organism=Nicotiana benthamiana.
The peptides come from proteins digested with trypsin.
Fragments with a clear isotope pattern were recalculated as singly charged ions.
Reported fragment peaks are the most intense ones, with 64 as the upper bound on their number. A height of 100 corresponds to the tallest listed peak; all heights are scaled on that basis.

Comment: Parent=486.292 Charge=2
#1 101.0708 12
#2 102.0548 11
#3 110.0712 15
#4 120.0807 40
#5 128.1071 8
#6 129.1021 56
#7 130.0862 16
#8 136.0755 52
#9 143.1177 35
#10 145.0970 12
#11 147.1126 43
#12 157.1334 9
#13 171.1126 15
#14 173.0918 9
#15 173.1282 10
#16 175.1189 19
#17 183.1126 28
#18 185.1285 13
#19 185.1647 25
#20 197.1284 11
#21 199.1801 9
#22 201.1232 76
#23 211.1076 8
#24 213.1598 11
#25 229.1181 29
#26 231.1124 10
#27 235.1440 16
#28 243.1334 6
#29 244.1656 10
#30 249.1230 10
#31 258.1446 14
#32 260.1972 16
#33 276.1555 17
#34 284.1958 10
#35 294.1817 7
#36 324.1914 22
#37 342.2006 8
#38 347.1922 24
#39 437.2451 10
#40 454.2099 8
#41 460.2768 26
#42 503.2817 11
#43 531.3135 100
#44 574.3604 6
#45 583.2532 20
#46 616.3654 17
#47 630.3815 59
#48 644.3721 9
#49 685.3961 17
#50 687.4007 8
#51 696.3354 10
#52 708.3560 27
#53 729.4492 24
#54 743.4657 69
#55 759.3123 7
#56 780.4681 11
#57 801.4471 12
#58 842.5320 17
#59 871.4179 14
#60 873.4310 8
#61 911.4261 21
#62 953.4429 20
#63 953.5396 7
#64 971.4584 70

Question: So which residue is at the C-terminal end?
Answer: Residue: lysine (K).

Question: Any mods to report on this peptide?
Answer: No reportable modification.

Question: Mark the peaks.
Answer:
147.1126	y1
276.1555	y2
347.1922	y3
460.2768	y4
531.3135	y5
630.3815	y6
743.4657	y7
842.5320	y8
229.1181	b2
342.2006	b3
129.1021	y1-H2O
130.0862	y1-NH3
258.1446	y2-H2O
211.1076	b2-H2O
324.1914	b3-H2O
102.0548	a1
201.1232	a2
284.1958	int(LVA)

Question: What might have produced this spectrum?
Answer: EVLVALAEK
Est. probability: 0.99
Close rivals: none found